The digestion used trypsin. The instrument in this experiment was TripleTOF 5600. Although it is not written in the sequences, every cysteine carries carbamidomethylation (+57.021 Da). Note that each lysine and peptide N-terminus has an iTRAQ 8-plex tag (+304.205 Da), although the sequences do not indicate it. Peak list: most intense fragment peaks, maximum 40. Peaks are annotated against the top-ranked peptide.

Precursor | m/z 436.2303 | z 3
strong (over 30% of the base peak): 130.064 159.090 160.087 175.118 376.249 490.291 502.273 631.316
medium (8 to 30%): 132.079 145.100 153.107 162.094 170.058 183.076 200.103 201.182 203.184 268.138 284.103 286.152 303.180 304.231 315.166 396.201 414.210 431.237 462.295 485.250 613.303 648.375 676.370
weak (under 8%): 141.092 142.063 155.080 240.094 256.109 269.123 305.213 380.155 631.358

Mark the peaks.
175.118 [y1 +R] | 303.180 [y2 +Q] | 431.237 [y3 +Q] | 502.273 [y4 +A] | 631.316 [y5 +E] | 376.249 [b1 +A] | 490.291 [b2 +N] | 676.370 [b3 +W] | 286.152 [y2-NH3] | 414.210 [y3-NH3] | 485.250 [y4-NH3] | 613.303 [y5-H2O] | 462.295 [a2] | 648.375 [a3] | 200.103 [internal-AQ] | 159.090 [Imm-W] | 305.213 [intact tag]

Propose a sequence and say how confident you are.
ANWEAQQR
Estimated confidence: confident

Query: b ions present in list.
b1, b2 and b3.

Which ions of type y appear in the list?
y1, y2, y3, y4 and y5.

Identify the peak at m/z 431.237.
The identity of the m/z 431.237 peak is y3: the last 3 residues (QQR), charge 1+.

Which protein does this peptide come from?
Septin-7 (Septin7, O55131), residues 408 to 415.